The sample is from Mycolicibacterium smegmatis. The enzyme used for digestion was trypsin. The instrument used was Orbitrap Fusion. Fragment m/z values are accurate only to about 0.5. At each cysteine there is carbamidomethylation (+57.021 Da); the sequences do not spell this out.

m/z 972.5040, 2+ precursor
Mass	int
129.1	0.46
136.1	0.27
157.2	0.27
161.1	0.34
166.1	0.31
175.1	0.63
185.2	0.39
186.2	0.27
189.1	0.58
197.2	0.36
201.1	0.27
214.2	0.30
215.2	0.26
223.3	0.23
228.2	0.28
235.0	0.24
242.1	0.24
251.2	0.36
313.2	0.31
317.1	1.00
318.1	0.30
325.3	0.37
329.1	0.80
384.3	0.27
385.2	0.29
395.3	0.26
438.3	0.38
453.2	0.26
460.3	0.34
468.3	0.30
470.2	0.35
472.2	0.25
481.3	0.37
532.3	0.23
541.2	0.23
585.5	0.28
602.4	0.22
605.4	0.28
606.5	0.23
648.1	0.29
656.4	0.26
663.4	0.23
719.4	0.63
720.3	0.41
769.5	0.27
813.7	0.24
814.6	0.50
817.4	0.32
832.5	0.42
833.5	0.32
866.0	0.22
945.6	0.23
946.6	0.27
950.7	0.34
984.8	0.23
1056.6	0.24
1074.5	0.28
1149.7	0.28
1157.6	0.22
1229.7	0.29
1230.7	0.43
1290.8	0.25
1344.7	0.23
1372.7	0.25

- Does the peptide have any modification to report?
  Modifications to report: none.

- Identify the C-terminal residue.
  K, lysine.

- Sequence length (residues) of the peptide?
  Residue count: 19.

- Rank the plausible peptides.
    GMQIGLDGVQLLGGHGYTK, 99%

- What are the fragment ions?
  129.1 y1-H2O; 136.1 immonium Y; 161.1 a2; 189.1 b2; 317.1 b3; 468.3 y4; 470.2 b5-NH3; 605.4 y5; 719.4 y7; 814.6 y16++; 832.5 y8; 945.6 y9; 1056.6 y10-NH3; 1229.7 y12; 1344.7 y13

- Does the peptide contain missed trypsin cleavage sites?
  No missed sites.

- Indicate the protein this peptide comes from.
  Acyl-CoA dehydrogenase (fadE24, I7FZC5), residues 424 to 442 (shared; other genes: 1).

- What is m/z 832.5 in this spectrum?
  The ion y8 accounts for m/z 832.5: the last 8 residues (LGGHGYTK), charge 1+.